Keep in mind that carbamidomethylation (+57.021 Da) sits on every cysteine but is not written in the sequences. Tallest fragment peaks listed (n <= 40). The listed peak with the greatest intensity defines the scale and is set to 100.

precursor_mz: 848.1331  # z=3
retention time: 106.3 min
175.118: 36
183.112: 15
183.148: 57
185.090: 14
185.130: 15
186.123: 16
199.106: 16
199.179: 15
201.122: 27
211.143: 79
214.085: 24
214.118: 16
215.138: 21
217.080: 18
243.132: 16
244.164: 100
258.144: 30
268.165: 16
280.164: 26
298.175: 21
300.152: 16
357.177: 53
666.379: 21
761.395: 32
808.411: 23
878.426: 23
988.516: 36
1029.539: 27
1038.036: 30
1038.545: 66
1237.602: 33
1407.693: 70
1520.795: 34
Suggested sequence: LGSPLVNELVIGLADKDTFSSAAPK (0.90)
Mods: none; Calculated monoisotopic mass: 2541.3690 Da; Share of listed intensity explained: 54%; Cleavages seen: 8 of 24; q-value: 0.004; Observed mass: 2541.377 Da; Residues whose order the peaks leave open: L1-S3, P4-L5, N7-V10, G12-L13, A14-D17, T18-A23, P24-K25
Fragment ions:
- y_2+, 244.16
- y_14+, 1407.69
- y_20++ M+1, 1038.55
- internal NEL, 357.18
- y_19++, 988.52
- y_15+, 1520.80
- y_12+, 1237.60
- b_3+, 258.14
- y_20++, 1038.04
- y_20-NH3++, 1029.54
- y_8+, 808.41
- y_3-NH3+, 298.18
- internal PLVNEL, 666.38
- internal LAD, 300.15

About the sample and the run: The digesting enzyme was trypsin. Source instrument: Q Exactive.